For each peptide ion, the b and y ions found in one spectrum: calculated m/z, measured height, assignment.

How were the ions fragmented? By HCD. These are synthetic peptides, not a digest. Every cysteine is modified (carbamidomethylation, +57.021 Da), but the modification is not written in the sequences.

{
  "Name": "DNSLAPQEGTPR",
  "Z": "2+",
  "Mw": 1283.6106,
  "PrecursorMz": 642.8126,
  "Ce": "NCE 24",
  "mz_values": [230.077, 272.172, 317.109, 373.219, 392.701, 428.220, 430.193, 430.241, 501.230, 528.278, 559.283, 687.342, 784.395, 855.432, 968.516, 1013.453, 1055.548],
  "intensity_values": [90, 70, 130, 20, 100, 40, 120, 30, 230, 20, 20, 20, 999, 400, 70, 10, 40],
  "ion": ["b2", "y2", "b3", "y3", "y7 2+", "y8 2+", "b4", "y4", "b5", "y10 2+", "y5", "y6", "y7", "y8", "y9", "b10", "y10"]
}

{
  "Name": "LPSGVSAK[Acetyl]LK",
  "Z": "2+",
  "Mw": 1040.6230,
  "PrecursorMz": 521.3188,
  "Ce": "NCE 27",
  "mz_values": [147.113, 211.144, 260.197, 298.176, 355.198, 416.250, 430.302, 454.266, 464.777, 501.340, 588.372, 687.440, 744.461, 782.441, 831.493, 928.546],
  "intensity_values": [20, 90, 10, 30, 10, 10, 10, 30, 999, 20, 130, 30, 90, 10, 300, 80],
  "ion": ["y1", "b2", "y2", "b3", "b4", "y8 2+", "y3", "b5", "y9 2+", "y4", "y5", "y6", "y7", "b8", "y8", "y9"]
}

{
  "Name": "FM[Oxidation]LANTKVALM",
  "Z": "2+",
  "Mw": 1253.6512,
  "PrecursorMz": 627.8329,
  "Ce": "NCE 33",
  "mz_values": [150.058, 263.142, 295.111, 334.180, 408.195, 411.713, 433.248, 461.247, 479.232, 496.765, 561.343, 593.275, 662.391, 694.323, 776.433, 822.418, 847.471, 921.486, 960.555, 992.523, 1105.607],
  "intensity_values": [390, 509, 999, 70, 360, 30, 20, 60, 110, 70, 90, 50, 70, 70, 120, 40, 170, 60, 200, 160, 20],
  "ion": ["y1", "y2", "b2", "y3", "b3", "b7 2+", "y4", "b8 2+", "b4", "b9 2+", "y5", "b5", "y6", "b6", "y7", "b7", "y8", "b8", "y9", "b9", "b10"]
}

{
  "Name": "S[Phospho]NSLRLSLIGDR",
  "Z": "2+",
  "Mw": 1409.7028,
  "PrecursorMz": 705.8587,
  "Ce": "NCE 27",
  "mz_values": [175.119, 290.146, 347.167, 460.251, 465.280, 521.822, 565.338, 573.336, 622.359, 638.266, 660.367, 751.350, 773.452, 951.466, 1064.550, 1236.598],
  "intensity_values": [320, 10, 50, 30, 90, 80, 230, 20, 999, 30, 70, 20, 80, 30, 50, 120],
  "ion": ["y1", "y2", "y3", "y4", "y8 2+", "y9 2+", "y10 2+", "y5", "y11 2+", "b5", "y6", "b6", "y7", "b8", "b9", "b11"]
}

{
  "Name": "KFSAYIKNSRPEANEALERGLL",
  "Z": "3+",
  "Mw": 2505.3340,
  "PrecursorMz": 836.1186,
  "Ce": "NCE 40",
  "mz_values": [132.102, 276.171, 363.203, 434.240, 458.309, 587.351, 597.303, 700.435, 710.387, 734.399, 771.472, 777.915, 834.937, 898.984, 900.515, 955.526, 1014.558, 1037.058, 1072.577, 1085.595, 1116.093, 1189.627, 1214.638, 1311.690],
  "intensity_values": [118, 352, 118, 59, 705, 176, 118, 176, 59, 118, 646, 294, 529, 999, 118, 529, 176, 529, 294, 529, 764, 411, 59, 881],
  "ion": ["y1", "b2", "b3", "b4", "y4", "y5", "b5", "y6", "b6", "y13 2+", "y7", "y14 2+", "y15 2+", "y16 2+", "y8", "y17 2+", "y9", "y18 2+", "y19 2+", "y10", "y20 2+", "y21 2+", "y11", "y12"]
}

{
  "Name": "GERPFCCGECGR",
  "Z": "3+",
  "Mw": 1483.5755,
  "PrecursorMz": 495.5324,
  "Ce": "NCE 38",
  "mz_values": [172.090, 175.119, 187.071, 196.589, 232.140, 294.150, 343.172, 369.637, 374.166, 392.171, 440.225, 449.652, 454.181, 521.214, 578.235, 587.294, 649.763, 738.266, 747.324, 898.296, 907.355, 964.376, 1045.365],
  "intensity_values": [20, 280, 140, 30, 180, 50, 380, 20, 70, 659, 90, 20, 10, 270, 999, 569, 120, 529, 140, 100, 10, 30, 10],
  "ion": ["b3 2+", "y1", "b2", "y3 2+", "y2", "b5 2+", "b3", "y6 2+", "b6 2+", "y3", "b4", "y7 2+", "b7 2+", "y4", "y5", "b5", "y10 2+", "y6", "b6", "y7", "b7", "b8", "y8"]
}

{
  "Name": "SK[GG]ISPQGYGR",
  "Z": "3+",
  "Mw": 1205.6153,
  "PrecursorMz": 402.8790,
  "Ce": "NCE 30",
  "mz_values": [175.119, 198.106, 232.140, 265.650, 314.177, 330.177, 339.172, 382.688, 395.204, 443.261, 452.225, 530.293, 580.284, 627.346, 677.337, 764.369],
  "intensity_values": [80, 10, 110, 40, 20, 150, 180, 10, 130, 210, 999, 340, 190, 40, 170, 20],
  "ion": ["y1", "y3 2+", "y2", "b4 2+", "b5 2+", "b2", "y6 2+", "y7 2+", "y3", "b3", "y4", "b4", "y5", "b5", "y6", "y7"]
}

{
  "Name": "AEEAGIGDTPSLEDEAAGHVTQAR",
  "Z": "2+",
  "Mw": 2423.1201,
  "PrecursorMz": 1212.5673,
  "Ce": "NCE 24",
  "mz_values": [175.119, 201.087, 246.156, 330.130, 374.215, 401.167, 458.188, 475.262, 571.272, 574.331, 628.294, 711.390, 743.321, 768.411, 790.887, 839.448, 841.411, 844.368, 898.924, 910.485, 927.435, 1012.488, 1028.453, 1039.528, 1048.006, 1112.527, 1154.555, 1283.597, 1385.607, 1396.682, 1580.766, 1656.724, 1681.814, 1796.841, 1853.862, 1949.872],
  "intensity_values": [480, 180, 320, 220, 300, 100, 460, 999, 899, 619, 140, 300, 939, 799, 260, 500, 480, 659, 120, 340, 480, 220, 100, 579, 140, 120, 559, 400, 160, 140, 899, 100, 500, 180, 280, 120],
  "ion": ["y1", "b2", "y2", "b3", "y3", "b4", "b5", "y4", "b6", "y5", "b7", "y6", "b8", "y7", "y15 2+", "y8", "y16 2+", "b9", "y17 2+", "y9", "y18 2+", "y20 2+", "b11", "y10", "y21 2+", "y22 2+", "y11", "y12", "b14", "y13", "y15", "b17", "y16", "y17", "y18", "b20"]
}